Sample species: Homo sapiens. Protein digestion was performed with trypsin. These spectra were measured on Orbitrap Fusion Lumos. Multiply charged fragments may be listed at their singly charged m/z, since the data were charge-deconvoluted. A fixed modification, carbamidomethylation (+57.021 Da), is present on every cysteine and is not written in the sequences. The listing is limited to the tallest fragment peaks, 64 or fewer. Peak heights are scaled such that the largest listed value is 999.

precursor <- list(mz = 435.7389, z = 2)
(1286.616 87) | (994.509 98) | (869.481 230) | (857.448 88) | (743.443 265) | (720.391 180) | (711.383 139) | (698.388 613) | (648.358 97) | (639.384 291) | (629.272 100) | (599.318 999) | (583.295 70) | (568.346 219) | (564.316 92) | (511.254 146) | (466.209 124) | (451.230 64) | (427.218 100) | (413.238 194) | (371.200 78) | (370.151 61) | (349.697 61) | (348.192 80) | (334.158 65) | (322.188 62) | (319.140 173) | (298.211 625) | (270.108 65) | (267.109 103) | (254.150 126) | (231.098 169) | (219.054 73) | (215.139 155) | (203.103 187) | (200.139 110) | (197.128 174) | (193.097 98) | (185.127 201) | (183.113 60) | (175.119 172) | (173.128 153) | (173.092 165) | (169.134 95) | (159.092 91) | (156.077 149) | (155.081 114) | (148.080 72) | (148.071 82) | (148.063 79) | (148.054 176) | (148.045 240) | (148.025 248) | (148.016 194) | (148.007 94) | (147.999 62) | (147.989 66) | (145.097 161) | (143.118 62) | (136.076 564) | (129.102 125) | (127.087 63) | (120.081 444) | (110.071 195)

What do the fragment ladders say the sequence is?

For the precursor at m/z 435.7389 in charge state 2+, the neutral mass is 869.463 Da.

The y ions, taken from the C-terminus, build up from water plus a proton (19.018):
y1 185.127: +166.109 = R(+10.01)
y2 298.211: +113.084 = L/I
y3 413.238: +115.027 = D
y4 599.318: +186.080 = W
y5 698.388: +99.070 = V
Beyond the last y ion, up to the whole peptide (MH+): 172.08 = a gap that may be A + T (this step gives no order)

What the steps support is <gap 172.08>VWDLR[Label:13C(6)15N(4)]; they leave the rest open. Leu and Ile weigh the same, so both are written L.

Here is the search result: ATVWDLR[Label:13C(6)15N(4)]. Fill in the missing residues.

The gap of 172.08 is AT, calculated 172.085.
Calculated mass 869.463 Da; observed 869.463 Da.

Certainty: 99%
Peaks accounted for: 145.097 (a2); 155.081 (b2-H2O); 159.092 (immonium W); 173.092 (b2); 185.127 (y1); 254.150 (b3-H2O); 298.211 (y2); 349.697 (y5++); 413.238 (y3); 599.318 (y4); 698.388 (y5)